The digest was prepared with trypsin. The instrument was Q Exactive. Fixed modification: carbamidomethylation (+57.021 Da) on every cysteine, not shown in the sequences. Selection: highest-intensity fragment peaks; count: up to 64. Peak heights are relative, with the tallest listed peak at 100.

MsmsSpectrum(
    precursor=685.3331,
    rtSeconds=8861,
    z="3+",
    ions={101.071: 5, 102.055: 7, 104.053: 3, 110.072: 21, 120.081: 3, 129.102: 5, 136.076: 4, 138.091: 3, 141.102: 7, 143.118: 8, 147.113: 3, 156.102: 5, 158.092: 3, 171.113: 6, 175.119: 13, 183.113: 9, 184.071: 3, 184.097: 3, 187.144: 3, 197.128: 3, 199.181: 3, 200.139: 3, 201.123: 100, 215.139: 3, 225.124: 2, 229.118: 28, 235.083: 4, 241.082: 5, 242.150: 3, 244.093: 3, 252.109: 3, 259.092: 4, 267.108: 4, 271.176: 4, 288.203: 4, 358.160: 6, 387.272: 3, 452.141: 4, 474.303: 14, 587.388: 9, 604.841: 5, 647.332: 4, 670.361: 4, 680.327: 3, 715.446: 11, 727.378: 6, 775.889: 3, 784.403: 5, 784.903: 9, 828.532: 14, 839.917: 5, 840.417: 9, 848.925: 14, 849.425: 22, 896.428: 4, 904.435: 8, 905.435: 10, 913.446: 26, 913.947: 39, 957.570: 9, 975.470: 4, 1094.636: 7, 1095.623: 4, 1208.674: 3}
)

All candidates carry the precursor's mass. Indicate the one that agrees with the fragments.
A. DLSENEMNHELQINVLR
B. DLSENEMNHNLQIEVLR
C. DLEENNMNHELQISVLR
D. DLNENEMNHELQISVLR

C, which is DLEENNMNHELQISVLR.

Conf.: probable
Assigned peaks: {"201.123": "a2", "913.947": "y15^2 M+1", "229.118": "b2", "913.446": "y15^2", "849.425": "y14^2 M+1", "110.072": "H immonium", "848.925": "y14^2", "474.303": "y4", "828.532": "y7", "175.119": "y1", "715.446": "y6", "784.903": "y13^2 M+1", "840.417": "y14-NH3^2", "587.388": "y5", "957.570": "y8", "904.435": "y15-H2O^2", "1094.636": "y9", "102.055": "E immonium", "358.160": "b3", "727.378": "y12^2", "604.841": "y10^2", "784.403": "y13^2", "241.082": "EE-H2O internal", "839.917": "y14-H2O^2", "101.071": "Q immonium", "259.092": "EE internal", "670.361": "y11^2", "267.108": "HE internal", "288.203": "y2", "271.176": "y2-NH3", "252.109": "NH internal", "1208.674": "y10", "158.092": "y1-NH3", "387.272": "y3", "775.889": "y13-NH3^2", "104.053": "M immonium", "242.150": "LQ internal", "244.093": "EN internal"}